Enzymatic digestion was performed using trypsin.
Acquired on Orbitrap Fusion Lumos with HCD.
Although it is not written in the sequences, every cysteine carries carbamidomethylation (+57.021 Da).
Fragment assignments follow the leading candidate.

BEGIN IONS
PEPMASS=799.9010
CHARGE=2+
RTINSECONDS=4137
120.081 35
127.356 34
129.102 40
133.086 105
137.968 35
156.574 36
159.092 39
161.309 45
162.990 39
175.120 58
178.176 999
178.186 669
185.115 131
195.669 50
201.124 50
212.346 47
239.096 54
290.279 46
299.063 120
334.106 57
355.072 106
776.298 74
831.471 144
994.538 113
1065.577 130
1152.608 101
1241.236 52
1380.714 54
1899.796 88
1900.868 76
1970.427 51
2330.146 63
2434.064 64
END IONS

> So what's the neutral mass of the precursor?
The calculation (m/z − 1.00728) × 2 returns 1597.787 Da.

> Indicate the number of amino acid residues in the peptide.
A total of 15 residues.

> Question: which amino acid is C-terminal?
Arginine, R.

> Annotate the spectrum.
y1 at 175.120, b3 at 334.106, y8 at 831.471, y9 at 994.538, y10 at 1065.577, y11 at 1152.608, y13 at 1380.714

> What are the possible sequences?
MSDLSAYGSSIQALR
Assignment confidence: 99%